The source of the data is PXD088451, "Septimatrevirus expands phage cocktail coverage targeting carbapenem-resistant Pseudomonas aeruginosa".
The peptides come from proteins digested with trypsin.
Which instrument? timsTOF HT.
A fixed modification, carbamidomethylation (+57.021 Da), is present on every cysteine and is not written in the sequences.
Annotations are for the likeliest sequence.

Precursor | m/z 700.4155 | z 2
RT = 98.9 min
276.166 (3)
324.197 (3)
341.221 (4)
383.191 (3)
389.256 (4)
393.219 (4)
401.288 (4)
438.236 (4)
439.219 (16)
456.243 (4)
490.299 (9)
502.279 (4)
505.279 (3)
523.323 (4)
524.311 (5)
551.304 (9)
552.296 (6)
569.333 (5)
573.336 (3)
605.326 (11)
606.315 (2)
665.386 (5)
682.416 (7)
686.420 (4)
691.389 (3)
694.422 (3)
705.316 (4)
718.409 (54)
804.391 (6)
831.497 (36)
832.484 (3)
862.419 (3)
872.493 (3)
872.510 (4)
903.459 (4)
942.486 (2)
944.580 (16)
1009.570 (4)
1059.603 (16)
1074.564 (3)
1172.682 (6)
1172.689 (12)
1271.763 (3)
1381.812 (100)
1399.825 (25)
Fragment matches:
276.17 → y2
324.20 → b3-NH3
341.22 → b3
389.26 → y3
438.24 → b4-H2O
439.22 → b4-NH3
456.24 → b4
490.30 → y4
552.30 → b5-NH3
569.33 → b5
605.33 → y5
665.39 → b6-NH3
682.42 → b6
718.41 → y6
831.50 → y7
944.58 → y8
1059.60 → y9
1172.69 → y10
1271.76 → y11
1399.83 → prec
Proposed peptides:
1. QVLDLLLDTITR (confidence 99%)
PTMs: none; Formula: C62H110N16O20; Precursor error: +5.9 ppm; Share of listed intensity explained: 55%; Bond coverage: 10 of 11; Measured neutral mass: 1398.816 Da; Order not fixed by the main ion series: T11-R12